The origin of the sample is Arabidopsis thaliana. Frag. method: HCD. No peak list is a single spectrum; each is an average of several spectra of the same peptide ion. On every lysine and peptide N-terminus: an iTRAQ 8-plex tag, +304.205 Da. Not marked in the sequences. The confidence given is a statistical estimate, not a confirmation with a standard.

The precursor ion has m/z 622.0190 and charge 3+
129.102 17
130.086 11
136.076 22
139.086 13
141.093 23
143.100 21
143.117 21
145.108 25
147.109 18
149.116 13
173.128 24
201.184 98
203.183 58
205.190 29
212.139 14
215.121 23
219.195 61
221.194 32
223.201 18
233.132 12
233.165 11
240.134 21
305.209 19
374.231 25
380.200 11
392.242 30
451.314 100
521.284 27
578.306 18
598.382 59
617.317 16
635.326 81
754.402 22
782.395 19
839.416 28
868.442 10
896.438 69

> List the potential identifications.
SEGGFGGLGSLFK (almost certain)

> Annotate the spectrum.
305.209  intact tag
392.242  b1
451.314  y1
521.284  b2
578.306  b3
598.382  y2
617.317  b4-H2O
635.326  b4
754.402  a5
782.395  b5
839.416  b6
868.442  a7
896.438  b7

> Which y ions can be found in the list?
y1 and y2.

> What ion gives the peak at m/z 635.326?
You are looking at b4 at m/z 635.326, which corresponds to the first 4 residues (SEGG), charge 1+.

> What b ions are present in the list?
b1, b2, b3, b4, b5, b6 and b7.